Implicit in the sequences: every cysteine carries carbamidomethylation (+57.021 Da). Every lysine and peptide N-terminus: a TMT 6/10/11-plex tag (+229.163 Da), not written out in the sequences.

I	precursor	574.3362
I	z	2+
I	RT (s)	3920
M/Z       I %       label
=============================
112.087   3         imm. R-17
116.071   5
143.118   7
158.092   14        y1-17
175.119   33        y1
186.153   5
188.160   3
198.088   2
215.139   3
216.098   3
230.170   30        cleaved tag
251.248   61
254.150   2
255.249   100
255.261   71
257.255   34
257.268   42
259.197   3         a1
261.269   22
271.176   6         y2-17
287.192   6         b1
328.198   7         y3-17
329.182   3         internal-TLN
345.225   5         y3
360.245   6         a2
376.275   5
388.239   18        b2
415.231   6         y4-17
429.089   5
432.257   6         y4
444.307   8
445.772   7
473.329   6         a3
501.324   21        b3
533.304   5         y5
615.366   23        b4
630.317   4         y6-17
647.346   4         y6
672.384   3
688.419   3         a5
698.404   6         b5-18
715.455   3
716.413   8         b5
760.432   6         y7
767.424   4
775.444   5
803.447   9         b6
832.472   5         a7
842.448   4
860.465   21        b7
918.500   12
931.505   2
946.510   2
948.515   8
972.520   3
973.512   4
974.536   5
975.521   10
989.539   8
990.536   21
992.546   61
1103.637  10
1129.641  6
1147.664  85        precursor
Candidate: GTLNTSGLR (secure, 99%)
Formula: C45[13C]4H87N14[15N]O16 | Calculated monoisotopic mass: 1146.6560 Da | Intensity explained: 39% | Observed mass: 1146.658 Da | Order not fixed by the main ion series: none

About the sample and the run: Source species: Cyprinodon variegatus. Sample conditions: run type: fraction series; material: liver; sex: male; TMT mix: 5 ethinyl estradiol 100 ng/L pools and 5 solvent control (DMSO) pools; time: 7 days exposure. Digest: trypsin. The peptides were measured on LTQ Orbitrap Elite.